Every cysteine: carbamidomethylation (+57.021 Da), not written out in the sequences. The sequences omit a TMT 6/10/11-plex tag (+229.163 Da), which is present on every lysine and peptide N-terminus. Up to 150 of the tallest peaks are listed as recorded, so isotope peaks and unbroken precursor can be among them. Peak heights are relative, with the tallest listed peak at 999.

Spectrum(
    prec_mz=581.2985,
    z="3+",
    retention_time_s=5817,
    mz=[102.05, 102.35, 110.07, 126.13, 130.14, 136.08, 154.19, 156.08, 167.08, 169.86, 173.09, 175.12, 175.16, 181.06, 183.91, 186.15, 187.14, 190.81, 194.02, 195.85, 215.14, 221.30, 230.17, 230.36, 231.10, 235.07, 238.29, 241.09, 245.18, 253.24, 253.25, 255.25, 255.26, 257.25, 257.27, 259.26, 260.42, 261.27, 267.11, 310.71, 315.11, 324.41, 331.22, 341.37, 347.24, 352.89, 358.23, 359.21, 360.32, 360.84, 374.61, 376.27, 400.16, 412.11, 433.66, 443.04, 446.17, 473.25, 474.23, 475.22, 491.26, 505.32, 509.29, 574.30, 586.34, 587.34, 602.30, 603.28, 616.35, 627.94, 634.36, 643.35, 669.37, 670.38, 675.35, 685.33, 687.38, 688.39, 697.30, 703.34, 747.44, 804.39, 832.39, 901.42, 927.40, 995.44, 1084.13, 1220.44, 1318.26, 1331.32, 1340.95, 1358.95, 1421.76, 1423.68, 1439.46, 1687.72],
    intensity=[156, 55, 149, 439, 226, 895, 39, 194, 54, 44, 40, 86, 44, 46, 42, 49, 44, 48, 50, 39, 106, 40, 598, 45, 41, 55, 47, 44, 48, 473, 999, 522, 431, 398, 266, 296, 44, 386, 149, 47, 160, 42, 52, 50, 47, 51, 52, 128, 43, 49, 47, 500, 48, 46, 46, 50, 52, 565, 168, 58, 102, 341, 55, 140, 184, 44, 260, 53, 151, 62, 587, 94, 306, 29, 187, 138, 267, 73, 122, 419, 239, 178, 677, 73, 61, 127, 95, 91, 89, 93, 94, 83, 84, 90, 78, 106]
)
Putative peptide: EDQTEYLEEK
Certainty: almost certain, 99%
PTMs: only the fixed ones
Elemental formula: C70[13C]8H122N14[15N]2O28
Monoisotopic mass: 1740.8824 Da
Precursor mass error: -5.0 ppm
Intensity explained: 42%
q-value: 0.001
Fragment matches:
102.05	immonium E
126.13	reporter ion
130.14	reporter ion
136.08	immonium Y
230.17	intact tag
331.22	a1
359.21	b1
376.27	y1
474.23	b2
505.32	y2
574.30	a3
602.30	b3
616.35	y3-H2O
634.36	y3
675.35	a4
685.33	b4-H2O
703.34	b4
747.44	y4
804.39	a5
832.39	b5
995.44	b6

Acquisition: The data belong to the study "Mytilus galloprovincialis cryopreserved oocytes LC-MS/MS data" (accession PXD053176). Organism of origin: Mytilus galloprovincialis. Experimental condition: material: oocytes; multiplexed conditions: seawater control, DMSO 1.5 M, ethylene glycol 1.5 M, each cryoprotectant with flash freezing or monitored slow freezing; fraction: 1. Proteins were proteolysed with trypsin. Note that the instrument was LTQ Orbitrap Elite.